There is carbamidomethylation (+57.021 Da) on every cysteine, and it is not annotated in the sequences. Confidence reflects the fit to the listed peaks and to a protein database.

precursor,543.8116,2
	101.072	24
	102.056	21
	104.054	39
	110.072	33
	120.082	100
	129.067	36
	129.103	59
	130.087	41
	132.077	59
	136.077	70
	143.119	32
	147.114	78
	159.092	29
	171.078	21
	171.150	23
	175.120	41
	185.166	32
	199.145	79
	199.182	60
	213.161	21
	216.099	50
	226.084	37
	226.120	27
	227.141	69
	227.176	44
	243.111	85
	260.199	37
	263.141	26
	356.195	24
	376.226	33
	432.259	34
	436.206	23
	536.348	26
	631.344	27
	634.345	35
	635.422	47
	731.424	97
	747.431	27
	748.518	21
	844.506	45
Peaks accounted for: [(175.120, "y1"), (432.259, "y4"), (731.424, "y6"), (844.506, "y7"), (243.111, "b2"), (356.195, "b3"), (226.084, "b2-NH3"), (101.072, "immonium Q"), (159.092, "immonium W")]
Peptide matches:
1. NQIWIISGR (0.95)
Mods: none; Formula: C49H79N15O13; Theoretical neutral mass: 1085.5982 Da; Explained intensity: 24%; Backbone bonds with an ion: 4 of 8; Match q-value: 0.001; Source protein: Trehalose-phosphatase (TPS2, Q5AI14); Species: Candida albicans; Precursor neutral mass: 1085.609 Da

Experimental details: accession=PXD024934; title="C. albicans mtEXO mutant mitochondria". Sample from Candida albicans. Experimental condition: material: isolated mitochondria; extract: FASP trypsin digest. The enzyme used for digestion was trypsin. Spectra were acquired by HCD fragmentation; the instrument was LTQ Orbitrap Elite.